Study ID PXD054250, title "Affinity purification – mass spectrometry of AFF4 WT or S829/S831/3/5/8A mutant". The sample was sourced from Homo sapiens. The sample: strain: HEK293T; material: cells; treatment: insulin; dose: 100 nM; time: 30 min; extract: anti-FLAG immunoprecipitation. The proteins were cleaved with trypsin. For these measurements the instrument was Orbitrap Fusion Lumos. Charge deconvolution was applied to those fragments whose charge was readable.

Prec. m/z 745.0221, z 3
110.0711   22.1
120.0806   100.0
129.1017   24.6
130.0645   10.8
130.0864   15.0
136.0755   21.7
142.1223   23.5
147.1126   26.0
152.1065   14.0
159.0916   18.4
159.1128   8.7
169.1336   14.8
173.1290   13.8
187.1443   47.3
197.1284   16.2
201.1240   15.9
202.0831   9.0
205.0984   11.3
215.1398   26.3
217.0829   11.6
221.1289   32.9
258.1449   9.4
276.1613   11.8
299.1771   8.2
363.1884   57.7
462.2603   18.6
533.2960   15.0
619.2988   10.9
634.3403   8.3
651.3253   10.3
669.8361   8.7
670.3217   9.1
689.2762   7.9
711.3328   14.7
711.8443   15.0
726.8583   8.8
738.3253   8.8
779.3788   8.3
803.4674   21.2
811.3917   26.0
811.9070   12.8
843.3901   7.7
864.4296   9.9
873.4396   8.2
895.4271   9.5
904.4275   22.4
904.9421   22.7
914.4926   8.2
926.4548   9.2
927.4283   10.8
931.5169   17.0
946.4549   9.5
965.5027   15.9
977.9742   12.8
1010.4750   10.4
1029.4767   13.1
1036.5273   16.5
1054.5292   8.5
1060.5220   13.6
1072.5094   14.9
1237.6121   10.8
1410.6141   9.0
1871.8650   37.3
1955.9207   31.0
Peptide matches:
  LTFGESLM[+15.9949]THAM[+15.9949]TFTAVSEK (confidence 99%)
Mods: oxidation on M8 and oxidation on M12
Elemental formula: C97H153N23O33S2
Theoretical neutral mass: 2232.0443 Da
Precursor mass error: +0.1 ppm
Matched intensity: 53%
Bonds covered: 11 of 19
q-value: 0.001
Protein match: Bleomycin hydrolase (BLMH, Q13867)
Location: 363-382
Residues the ladder does not order: L1-T2, G4-E5, S6-M8, H10-A11, M12-F14, S18-E19
Peak annotations:
147.1126: y1
363.1884: y3
462.2603: y4
533.2960: y5
634.3403: y6
1029.4767: y9
1237.6121: y11
619.2988: y11^2
843.3901: y15^2
1871.8650: y17
215.1398: b2
895.4271: b8
129.1017: y1-18
130.0864: y1-17
258.1449: y2-18
864.4296: y8-18
965.5027: y9-64
1036.5273: y10-64
927.4283: y17-18^2
197.1284: b2-18
187.1443: a2
173.1290: SL-28 internal
201.1240: SL internal
205.0984: FG internal
217.0829: ES internal
110.0711: immonium H
120.0806: immonium F